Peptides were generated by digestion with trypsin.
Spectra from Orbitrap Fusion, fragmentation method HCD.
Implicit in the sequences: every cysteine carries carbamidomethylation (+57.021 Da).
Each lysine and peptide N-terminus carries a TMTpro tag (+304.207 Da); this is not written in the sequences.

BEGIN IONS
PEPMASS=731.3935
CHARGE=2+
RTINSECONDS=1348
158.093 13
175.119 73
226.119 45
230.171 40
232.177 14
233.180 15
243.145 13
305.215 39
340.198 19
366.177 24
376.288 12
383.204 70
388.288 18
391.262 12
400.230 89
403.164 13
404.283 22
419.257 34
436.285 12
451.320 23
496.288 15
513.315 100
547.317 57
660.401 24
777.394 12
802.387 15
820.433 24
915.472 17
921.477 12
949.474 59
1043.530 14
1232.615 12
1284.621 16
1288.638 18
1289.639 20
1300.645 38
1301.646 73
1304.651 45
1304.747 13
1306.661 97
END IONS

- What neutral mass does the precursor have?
  1460.772 Da. Working: subtract the proton mass 1.00728 from the m/z, then multiply by 2.

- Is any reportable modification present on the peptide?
  Negative.

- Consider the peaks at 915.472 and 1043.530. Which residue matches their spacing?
  That is a gap of 128.058, so it matches glutamine (Q) (residue mass 128.059).

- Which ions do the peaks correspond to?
  175.119 is y1; 400.230 is y3; 513.315 is y4; 802.387 is y6; 915.472 is y7; 1043.530 is y8; 419.257 is b1; 547.317 is b2; 660.401 is b3; 820.433 is b4; 949.474 is b5; 158.093 is y1-NH3; 383.204 is y3-NH3; 496.288 is y4-NH3; 391.262 is a1; 921.477 is a5; 226.119 is int PQ; 403.164 is int LCE; 305.215 is cleaved tag

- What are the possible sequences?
  NQLCEIPQR (prob. 0.99)

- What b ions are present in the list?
  b1, b2, b3, b4 and b5.

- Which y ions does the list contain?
  y1, y3, y4, y6, y7 and y8.